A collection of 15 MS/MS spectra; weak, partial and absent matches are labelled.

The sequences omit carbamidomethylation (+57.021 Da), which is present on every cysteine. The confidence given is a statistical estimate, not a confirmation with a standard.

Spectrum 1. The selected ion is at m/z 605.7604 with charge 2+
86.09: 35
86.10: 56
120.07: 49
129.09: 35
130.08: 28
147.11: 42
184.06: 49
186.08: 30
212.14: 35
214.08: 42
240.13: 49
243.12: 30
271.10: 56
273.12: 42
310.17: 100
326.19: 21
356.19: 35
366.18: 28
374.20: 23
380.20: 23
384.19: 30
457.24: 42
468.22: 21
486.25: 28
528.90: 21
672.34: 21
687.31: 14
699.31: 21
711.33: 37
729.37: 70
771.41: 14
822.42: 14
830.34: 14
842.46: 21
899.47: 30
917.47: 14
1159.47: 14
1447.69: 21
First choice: S[Phospho]GSGIGNTFYK (prob. 80%) / SGS[Phospho]GIGNTFYK (prob. 20%)
Source protein: PTS system fructose-specific EIIABC component (fruA, P71012)
Fragment matches, assuming the first:
- 310.17: y(2)
- 457.24: y(3)
- 672.34: y(5)
- 729.37: y(6)
- 842.46: y(7)
- 899.47: y(8)
- 711.33: y(6)-18
- 214.08: b(3)-98
- 271.10: b(4)-98
- 384.19: b(5)-98
- 273.12: internal GNT
- 86.10: L/I immonium

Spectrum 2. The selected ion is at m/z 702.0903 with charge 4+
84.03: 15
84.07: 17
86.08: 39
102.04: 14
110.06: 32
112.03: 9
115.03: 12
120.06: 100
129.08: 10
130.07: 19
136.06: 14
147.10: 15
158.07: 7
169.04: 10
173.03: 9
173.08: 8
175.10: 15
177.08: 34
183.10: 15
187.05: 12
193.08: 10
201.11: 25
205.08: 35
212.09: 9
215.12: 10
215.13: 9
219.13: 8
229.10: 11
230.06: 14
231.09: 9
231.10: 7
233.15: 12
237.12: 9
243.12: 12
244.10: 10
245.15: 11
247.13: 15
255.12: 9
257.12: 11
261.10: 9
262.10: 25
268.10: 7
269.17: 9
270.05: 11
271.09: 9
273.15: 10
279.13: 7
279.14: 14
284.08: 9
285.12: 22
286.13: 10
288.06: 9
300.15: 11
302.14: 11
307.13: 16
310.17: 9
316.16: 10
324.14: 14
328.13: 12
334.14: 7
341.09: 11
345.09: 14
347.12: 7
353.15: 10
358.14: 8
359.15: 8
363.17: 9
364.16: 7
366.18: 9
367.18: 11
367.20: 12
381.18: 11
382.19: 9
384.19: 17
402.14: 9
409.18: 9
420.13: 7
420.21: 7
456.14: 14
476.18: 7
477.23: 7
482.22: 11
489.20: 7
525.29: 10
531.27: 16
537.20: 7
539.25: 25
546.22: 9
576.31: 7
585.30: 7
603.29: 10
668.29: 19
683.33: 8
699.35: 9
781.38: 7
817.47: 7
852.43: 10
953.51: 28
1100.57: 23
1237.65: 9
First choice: GFGFIEVEGGDDVFVHFTAIEGDGYK (prob. 90%)
Mods: none
Elemental formula: C130H181N29O41
Monoisotopic mass: 2804.2970 Da
Cleavages seen: 7 of 25
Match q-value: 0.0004
Source protein: Cold shock protein CspD (cspD, P51777)
Fragment matches:
- 367.20: y(3)
- 482.22: y(4)
- 539.25: y(5)
- 668.29: y(6)
- 781.38: y(7)
- 477.23: y(9)(2+)
- 409.18: b(4)
- 382.19: y(7)-18(2+)
- 244.10: b(3)-18

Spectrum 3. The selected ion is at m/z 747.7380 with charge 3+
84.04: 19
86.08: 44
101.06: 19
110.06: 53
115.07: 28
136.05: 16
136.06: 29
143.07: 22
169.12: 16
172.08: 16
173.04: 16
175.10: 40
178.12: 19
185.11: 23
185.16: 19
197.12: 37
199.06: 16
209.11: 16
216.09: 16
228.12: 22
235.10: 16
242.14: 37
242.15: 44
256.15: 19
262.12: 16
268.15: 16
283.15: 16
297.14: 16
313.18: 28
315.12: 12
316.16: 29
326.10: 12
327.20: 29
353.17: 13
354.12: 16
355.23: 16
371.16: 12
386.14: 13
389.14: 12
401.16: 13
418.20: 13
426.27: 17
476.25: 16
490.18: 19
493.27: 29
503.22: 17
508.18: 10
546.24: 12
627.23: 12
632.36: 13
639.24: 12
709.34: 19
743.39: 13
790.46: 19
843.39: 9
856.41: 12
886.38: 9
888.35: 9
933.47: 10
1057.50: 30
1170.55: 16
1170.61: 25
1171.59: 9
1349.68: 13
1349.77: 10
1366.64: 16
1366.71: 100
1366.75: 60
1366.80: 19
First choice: AAVLALQAHPVLNSFYQNER (prob. 90%)
Mods: none
Elemental formula: C101H157N29O29
Monoisotopic mass: 2240.1702 Da
Cleavages seen: 6 of 19
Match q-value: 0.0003
Source protein: Dihydrolipoyllysine-residue acetyltransferase component of acetoin cleaving system (acoC, O31550)
Fragment matches:
- 418.20: y(3)
- 709.34: y(5)
- 856.41: y(6)
- 1170.55: y(9)
- 242.15: b(3)
- 426.27: b(5)
- 843.39: y(14)-17(2+)

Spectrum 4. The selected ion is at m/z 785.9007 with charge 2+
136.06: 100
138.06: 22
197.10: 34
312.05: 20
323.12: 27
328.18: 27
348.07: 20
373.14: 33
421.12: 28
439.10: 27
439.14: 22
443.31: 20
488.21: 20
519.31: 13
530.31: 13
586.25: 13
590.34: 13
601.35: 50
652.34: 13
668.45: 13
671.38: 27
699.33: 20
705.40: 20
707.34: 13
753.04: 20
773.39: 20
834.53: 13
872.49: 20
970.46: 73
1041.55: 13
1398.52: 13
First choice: GRNEEIVGDAIQNR (prob. 90%)
Mods: none
Elemental formula: C63H107N23O24
Monoisotopic mass: 1569.7859 Da
Cleavages seen: 5 of 13
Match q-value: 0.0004
Source protein: Uncharacterized oxidoreductase YqkF (yqkF, P54569)
Fragment matches:
- 530.31: y(4)
- 601.35: y(5)
- 773.39: y(7)
- 586.25: b(5)
- 699.33: b(6)
- 970.46: b(9)
- 197.10: b(2)-17

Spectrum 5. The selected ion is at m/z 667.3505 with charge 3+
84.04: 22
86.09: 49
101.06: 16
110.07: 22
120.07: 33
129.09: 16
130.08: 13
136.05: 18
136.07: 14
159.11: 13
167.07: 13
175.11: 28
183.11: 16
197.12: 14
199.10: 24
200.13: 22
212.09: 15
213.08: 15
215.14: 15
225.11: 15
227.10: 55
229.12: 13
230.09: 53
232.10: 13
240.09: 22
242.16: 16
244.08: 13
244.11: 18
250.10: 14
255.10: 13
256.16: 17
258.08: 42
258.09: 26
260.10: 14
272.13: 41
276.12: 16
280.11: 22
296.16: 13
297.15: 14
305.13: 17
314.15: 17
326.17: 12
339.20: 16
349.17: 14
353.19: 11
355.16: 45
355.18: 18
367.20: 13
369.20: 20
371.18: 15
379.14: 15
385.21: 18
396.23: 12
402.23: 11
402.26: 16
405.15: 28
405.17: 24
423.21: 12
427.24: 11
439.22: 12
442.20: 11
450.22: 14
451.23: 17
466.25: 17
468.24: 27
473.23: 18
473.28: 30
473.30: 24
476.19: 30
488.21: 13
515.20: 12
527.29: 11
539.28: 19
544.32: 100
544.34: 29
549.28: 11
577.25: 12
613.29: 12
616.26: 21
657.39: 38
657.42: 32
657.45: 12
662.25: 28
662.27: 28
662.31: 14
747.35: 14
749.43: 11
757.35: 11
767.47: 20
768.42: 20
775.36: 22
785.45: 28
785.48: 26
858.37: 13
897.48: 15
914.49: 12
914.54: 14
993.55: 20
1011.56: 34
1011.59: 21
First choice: ITPCFAGELPEQLAALNR (prob. 90%)
Mods: only the fixed ones
Elemental formula: C88H142N24O27S
Monoisotopic mass: 1999.0197 Da
Cleavages seen: 9 of 17
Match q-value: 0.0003
Source protein: Alpha-galactosidase (melA, O34645)
Fragment matches:
- 175.11: y(1)
- 473.28: y(4)
- 544.32: y(5)
- 657.39: y(6)
- 785.45: y(7)
- 914.49: y(8)
- 1011.56: y(9)
- 215.14: b(2)
- 747.35: b(7)
- 385.21: y(3)-17
- 527.29: y(5)-17
- 768.42: y(7)-17
- 897.48: y(8)-17
- 993.55: y(9)-18
- 858.37: b(8)-18
- 84.04: E-18 immonium

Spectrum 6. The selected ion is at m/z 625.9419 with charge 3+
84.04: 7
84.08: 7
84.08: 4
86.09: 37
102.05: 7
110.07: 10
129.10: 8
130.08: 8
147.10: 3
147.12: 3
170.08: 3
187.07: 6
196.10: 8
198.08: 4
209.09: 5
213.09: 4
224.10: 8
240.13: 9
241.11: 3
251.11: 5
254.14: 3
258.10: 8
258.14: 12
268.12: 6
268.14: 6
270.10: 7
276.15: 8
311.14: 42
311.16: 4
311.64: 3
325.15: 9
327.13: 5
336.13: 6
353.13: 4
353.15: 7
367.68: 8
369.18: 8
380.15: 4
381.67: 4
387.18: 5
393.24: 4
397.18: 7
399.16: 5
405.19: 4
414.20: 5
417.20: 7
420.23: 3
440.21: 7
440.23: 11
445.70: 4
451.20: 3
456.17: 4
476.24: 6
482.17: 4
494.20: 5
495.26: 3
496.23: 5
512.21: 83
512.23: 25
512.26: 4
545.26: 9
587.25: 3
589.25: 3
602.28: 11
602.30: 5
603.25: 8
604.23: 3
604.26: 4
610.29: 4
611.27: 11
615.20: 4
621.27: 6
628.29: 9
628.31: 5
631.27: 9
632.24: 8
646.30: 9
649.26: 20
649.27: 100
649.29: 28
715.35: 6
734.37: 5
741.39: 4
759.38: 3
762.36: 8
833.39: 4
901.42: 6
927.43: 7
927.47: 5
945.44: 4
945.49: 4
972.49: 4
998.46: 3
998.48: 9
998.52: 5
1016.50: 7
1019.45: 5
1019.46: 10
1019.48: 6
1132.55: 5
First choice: [Gln->pyro-Glu]-QREDHIAGEITS[Phospho]AEEK (prob. 80%) / [Gln->pyro-Glu]-QREDHIAGEIT[Phospho]SAEEK (prob. 20%)
Source protein: ATP synthase subunit b (atpF, P37814)
Fragment matches, assuming the first:
- 276.15: y(2)
- 405.19: y(3)
- 476.24: y(4)
- 268.14: b(2)
- 397.18: b(3)
- 512.21: b(4)
- 649.27: b(5)
- 762.36: b(6)
- 833.39: b(7)
- 417.20: b(7)(2+)
- 1019.46: b(9)
- 1132.55: b(10)
- 387.18: y(3)-18
- 545.26: y(5)-98
- 646.30: y(6)-98
- 759.38: y(7)-98
- 945.44: y(9)-98
- 1016.50: y(10)-98
- 380.15: b(3)-17
- 494.20: b(4)-18
- 631.27: b(5)-18
- 632.24: b(5)-17
- 621.27: a(5)

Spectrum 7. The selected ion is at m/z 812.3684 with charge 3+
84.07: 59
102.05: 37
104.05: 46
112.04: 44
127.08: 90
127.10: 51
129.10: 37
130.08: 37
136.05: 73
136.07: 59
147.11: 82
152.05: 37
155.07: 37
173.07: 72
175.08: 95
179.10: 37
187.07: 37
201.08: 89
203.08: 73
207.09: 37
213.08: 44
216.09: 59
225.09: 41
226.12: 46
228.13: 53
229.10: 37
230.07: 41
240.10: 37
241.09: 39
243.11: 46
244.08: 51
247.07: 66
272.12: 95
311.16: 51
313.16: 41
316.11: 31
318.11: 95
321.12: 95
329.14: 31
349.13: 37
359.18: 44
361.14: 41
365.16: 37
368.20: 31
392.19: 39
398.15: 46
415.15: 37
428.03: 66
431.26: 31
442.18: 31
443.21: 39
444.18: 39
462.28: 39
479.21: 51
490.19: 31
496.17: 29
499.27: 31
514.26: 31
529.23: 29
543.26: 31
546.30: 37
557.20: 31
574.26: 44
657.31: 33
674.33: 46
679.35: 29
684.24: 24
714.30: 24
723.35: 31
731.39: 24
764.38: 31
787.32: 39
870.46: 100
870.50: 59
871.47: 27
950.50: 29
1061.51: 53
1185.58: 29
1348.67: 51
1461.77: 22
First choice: AMDAEAGVMISAS[Phospho]HNPVQDNGIK (prob. 70%) / AMDAEAGVMIS[Phospho]ASHNPVQDNGIK (prob. 20%)
Source protein: Phosphoglucosamine mutase (glmM, O34824)
Fragment matches, assuming the first:
- 431.26: y(4)
- 674.33: y(6)
- 870.46: y(8)
- 203.08: b(2)
- 318.11: b(3)
- 129.10: y(1)-18
- 657.31: y(6)-17
- 1348.67: y(13)-98

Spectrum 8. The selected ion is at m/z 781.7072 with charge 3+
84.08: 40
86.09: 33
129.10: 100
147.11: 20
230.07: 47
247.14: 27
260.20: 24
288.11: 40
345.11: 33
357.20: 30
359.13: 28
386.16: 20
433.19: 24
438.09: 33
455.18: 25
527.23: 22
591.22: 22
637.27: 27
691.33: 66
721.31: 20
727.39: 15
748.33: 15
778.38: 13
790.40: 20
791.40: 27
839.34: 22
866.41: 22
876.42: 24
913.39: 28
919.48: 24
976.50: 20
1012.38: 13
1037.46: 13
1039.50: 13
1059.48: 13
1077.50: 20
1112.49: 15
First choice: KYKPNM[Oxidation]TCQVTGEVSDDNLK (prob. 90%)
Mods: oxidation on M6
Elemental formula: C97H159N27O36S2
Monoisotopic mass: 2342.0882 Da
Cleavages seen: 6 of 19
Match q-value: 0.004
Source protein: Transition state regulatory protein AbrB (abrB, P08874)
Fragment matches:
- 147.11: y(1)
- 260.20: y(2)
- 691.33: y(6)
- 790.40: y(7)
- 1077.50: y(10)
- 778.38: b(6)
- 1059.48: y(10)-18
- 345.11: internal DDN
- 84.08: K-17 immonium
- 86.09: L/I immonium

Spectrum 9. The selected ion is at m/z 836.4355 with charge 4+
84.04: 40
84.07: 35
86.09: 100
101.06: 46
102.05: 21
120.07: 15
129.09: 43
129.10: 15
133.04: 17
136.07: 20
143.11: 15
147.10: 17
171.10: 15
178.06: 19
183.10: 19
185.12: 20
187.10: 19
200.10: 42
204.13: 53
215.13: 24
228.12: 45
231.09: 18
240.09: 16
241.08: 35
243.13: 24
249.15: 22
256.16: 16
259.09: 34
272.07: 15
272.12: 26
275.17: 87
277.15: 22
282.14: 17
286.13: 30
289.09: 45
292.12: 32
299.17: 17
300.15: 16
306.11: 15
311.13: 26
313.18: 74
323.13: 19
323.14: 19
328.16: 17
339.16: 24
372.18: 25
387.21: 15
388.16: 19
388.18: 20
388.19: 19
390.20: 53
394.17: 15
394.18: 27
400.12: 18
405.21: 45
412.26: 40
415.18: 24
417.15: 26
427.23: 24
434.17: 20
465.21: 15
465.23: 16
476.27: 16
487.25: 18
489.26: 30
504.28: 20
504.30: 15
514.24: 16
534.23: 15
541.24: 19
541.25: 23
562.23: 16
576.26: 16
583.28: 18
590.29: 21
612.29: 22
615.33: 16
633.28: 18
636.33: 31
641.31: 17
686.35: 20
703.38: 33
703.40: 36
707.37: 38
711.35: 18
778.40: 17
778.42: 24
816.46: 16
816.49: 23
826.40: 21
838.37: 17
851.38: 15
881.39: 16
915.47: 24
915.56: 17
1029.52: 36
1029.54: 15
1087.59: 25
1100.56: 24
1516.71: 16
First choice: ELSTPAGSPGKASLPIANHTAEQRSIQEEPVK (prob. 60%)
Fragment matches:
- 707.37: y(12)(2+)
- 915.47: y(26)(3+)
- 243.13: b(2)
- 129.10: y(1)-18
- 228.12: y(4)-17(2+)

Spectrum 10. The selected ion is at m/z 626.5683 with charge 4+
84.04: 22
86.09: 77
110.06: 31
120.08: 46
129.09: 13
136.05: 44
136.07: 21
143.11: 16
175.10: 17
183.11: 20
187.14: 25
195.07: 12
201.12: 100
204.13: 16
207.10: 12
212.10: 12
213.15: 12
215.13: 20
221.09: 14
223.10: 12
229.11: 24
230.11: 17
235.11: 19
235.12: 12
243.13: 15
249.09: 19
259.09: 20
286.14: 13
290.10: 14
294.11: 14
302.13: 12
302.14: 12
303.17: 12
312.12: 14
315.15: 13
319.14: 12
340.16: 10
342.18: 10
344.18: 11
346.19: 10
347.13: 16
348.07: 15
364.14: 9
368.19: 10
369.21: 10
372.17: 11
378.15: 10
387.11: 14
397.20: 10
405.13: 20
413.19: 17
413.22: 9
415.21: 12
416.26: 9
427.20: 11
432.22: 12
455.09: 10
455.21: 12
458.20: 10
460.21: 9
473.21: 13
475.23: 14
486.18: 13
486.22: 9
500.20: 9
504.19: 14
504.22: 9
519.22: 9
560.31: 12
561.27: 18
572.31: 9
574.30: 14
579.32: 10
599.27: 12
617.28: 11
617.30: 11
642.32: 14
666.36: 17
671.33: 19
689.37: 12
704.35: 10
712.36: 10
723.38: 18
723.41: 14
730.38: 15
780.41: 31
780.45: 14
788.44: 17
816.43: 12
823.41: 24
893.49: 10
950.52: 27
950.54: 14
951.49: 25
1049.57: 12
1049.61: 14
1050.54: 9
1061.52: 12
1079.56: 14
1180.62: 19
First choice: DLFQHPTIEELTQYVERAEGK (prob. 90%)
Mods: none
Elemental formula: C111H171N29O37
Monoisotopic mass: 2502.2391 Da
Cleavages seen: 8 of 20
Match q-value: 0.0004
Fragment matches:
- 204.13: y(2)
- 560.31: y(5)
- 689.37: y(6)
- 788.44: y(7)
- 951.49: y(8)
- 1079.56: y(9)
- 1180.62: y(10)
- 1050.54: b(17)(2+)
- 1061.52: y(9)-18
- 704.35: b(12)-17(2+)

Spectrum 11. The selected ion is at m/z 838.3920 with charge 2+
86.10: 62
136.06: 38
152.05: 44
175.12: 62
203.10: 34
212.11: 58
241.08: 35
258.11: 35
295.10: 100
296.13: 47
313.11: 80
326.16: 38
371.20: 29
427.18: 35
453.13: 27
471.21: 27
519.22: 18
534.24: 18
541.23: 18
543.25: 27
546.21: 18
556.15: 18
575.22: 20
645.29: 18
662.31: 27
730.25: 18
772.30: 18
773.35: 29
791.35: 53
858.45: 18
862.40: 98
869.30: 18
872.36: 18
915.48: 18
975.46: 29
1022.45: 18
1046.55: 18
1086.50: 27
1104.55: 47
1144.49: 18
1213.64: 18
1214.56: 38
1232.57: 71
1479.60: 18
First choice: ESNLQEIAEQETER (prob. 90%)
Mods: none
Elemental formula: C67H110N20O30
Monoisotopic mass: 1674.7697 Da
Cleavages seen: 5 of 13
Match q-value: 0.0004
Source protein: Uncharacterized protein YkrK (ykrK, O31656)
Fragment matches:
- 175.12: y(1)
- 662.31: y(5)
- 791.35: y(6)
- 975.46: y(8)
- 1232.57: y(10)
- 1086.50: y(9)-18
- 1214.56: y(10)-18
- 313.11: b(3)-18
- 427.18: b(4)-17
- 258.11: internal QE
- 86.10: L/I immonium

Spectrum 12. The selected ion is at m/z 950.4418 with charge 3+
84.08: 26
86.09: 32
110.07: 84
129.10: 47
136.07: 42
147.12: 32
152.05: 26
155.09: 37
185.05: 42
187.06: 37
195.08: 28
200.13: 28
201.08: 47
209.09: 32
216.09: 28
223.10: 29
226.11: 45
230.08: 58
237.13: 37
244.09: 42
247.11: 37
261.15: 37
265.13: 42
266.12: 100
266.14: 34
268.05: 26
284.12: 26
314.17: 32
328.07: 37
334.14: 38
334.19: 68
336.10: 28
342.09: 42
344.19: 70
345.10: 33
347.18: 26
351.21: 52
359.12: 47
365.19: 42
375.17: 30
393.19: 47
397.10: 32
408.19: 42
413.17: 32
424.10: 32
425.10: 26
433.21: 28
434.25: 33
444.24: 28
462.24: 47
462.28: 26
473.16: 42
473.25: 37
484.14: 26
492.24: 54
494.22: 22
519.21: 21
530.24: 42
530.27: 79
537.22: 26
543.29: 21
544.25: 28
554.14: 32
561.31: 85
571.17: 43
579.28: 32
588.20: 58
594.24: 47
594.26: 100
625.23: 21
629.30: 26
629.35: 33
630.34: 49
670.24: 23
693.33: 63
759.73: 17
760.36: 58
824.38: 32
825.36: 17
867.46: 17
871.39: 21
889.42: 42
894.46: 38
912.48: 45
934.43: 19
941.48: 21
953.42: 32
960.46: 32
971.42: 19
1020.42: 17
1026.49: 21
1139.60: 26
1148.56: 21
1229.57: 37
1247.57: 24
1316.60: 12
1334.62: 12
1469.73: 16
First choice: DNDNEVPVHQVSYTNLAEMVGEM[Oxidation]NK (prob. 90%)
Mods: oxidation on M23
Elemental formula: C118H185N33O45S2
Monoisotopic mass: 2848.2644 Da
Cleavages seen: 11 of 24
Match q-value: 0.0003
Source protein: Uncharacterized protein YvyC (yvyC, P39737)
Fragment matches:
- 261.15: y(2)
- 408.19: y(3)
- 537.22: y(4)
- 594.26: y(5)
- 693.33: y(6)
- 824.38: y(7)
- 953.42: y(8)
- 230.08: b(2)
- 588.20: b(5)
- 1020.42: b(9)
- 1247.57: b(11)
- 344.19: y(3)-64
- 519.21: y(4)-18
- 1334.62: y(12)-18
- 328.07: b(3)-17
- 571.17: b(5)-17
- 670.24: b(6)-17
- 1229.57: b(11)-18
- 1316.60: b(12)-18

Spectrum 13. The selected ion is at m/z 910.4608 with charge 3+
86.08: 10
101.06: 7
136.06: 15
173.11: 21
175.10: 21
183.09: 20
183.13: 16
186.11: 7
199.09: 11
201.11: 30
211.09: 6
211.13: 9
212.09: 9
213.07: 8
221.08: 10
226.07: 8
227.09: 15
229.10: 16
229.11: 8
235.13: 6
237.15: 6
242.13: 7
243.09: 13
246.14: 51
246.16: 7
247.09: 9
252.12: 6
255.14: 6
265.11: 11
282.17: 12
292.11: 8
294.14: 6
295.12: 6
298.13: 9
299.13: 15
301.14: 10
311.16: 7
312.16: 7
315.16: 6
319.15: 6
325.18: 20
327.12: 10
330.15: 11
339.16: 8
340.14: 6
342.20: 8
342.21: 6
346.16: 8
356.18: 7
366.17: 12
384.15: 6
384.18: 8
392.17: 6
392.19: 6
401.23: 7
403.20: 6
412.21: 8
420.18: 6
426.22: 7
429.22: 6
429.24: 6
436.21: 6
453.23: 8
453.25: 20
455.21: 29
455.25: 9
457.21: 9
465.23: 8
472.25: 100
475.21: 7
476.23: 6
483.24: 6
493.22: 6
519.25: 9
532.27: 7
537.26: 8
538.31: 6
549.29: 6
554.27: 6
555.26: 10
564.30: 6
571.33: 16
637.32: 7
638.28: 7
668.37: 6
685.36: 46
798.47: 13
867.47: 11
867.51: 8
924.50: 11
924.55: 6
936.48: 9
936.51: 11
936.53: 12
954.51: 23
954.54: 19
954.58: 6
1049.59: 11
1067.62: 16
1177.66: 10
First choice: VTVEYYGAQTPLNQLSS[Phospho]INVPEAR (prob. 50%) / VTVEYYGAQTPLNQLS[Phospho]SINVPEAR (prob. 35%)
Source protein: Ribosome-recycling factor (frr, P81101)
Fragment matches, assuming the first:
- 246.16: y(2)
- 472.25: y(4)
- 571.33: y(5)
- 685.36: y(6)
- 798.47: y(7)
- 483.24: y(8)(2+)
- 429.24: b(4)
- 867.47: y(8)-98
- 954.51: y(9)-98

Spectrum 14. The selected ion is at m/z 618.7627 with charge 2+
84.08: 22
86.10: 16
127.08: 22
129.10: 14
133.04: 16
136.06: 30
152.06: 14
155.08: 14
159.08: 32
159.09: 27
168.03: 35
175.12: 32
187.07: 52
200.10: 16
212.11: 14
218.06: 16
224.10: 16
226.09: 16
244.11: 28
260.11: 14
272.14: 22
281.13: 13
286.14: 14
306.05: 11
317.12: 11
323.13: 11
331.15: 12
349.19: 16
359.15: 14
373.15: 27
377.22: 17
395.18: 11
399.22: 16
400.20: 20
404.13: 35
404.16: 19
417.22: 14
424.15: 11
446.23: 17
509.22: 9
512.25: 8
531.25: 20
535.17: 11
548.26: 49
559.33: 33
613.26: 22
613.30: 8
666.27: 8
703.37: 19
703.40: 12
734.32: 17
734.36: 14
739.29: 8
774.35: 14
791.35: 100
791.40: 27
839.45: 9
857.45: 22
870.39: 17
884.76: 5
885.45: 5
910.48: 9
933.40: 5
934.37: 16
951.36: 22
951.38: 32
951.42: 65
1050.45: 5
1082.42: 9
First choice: DAVCGWMQNR (prob. 99%)
Mods: only the fixed ones
Elemental formula: C50H77N17O16S2
Monoisotopic mass: 1235.5176 Da
Cleavages seen: 6 of 9
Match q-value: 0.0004
Source protein: Cystathionine beta-lyase PatB (patB, Q08432)
Fragment matches:
- 175.12: y(1)
- 417.22: y(3)
- 548.26: y(4)
- 791.35: y(6)
- 951.38: y(7)
- 1050.45: y(8)
- 187.07: b(2)
- 286.14: b(3)
- 400.20: y(3)-17
- 359.15: y(5)-17(2+)
- 774.35: y(6)-17
- 934.37: y(7)-17
- 159.08: a(2)
- 317.12: internal VCG
- 404.13: internal CGW
- 159.09: W immonium

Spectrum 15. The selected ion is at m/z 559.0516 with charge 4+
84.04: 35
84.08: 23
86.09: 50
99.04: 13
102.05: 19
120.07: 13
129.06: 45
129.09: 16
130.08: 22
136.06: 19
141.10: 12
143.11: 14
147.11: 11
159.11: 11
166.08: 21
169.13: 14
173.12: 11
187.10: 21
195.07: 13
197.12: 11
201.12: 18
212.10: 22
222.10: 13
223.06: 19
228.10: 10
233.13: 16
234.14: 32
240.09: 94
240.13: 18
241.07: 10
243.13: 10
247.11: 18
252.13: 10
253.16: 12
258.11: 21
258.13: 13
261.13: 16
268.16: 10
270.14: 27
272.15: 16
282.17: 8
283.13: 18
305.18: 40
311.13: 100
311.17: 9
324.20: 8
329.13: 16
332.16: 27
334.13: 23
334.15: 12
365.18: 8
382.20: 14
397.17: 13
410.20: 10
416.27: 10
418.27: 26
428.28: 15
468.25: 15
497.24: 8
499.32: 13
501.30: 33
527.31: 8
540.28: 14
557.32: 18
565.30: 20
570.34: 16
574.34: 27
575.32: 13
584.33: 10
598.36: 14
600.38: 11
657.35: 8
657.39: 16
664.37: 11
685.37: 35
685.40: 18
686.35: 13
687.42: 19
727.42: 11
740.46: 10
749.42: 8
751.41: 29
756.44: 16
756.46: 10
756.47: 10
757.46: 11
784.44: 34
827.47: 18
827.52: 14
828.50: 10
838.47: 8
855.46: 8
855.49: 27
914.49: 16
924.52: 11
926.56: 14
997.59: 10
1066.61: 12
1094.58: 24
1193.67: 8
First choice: EQAVSALREQVASLSVM[Oxidation]IASK (prob. 90%)
Mods: oxidation on M17
Elemental formula: C94H165N27O33S
Monoisotopic mass: 2232.1784 Da
Cleavages seen: 8 of 20
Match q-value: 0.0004
Source protein: ATP synthase subunit b (atpF, P37814)
Fragment matches:
- 305.18: y(3)
- 418.27: y(4)
- 565.30: y(5)
- 664.37: y(6)
- 751.41: y(7)
- 258.11: b(2)
- 855.46: b(8)
- 685.37: b(13)(2+)
- 501.30: y(5)-64
- 311.13: b(3)-18
- 410.20: b(4)-18
- 497.24: b(5)-18
- 827.47: a(8)

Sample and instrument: Organism of origin: Bacillus subtilis. enzyme=trypsin. Instrument: TripleTOF 5600.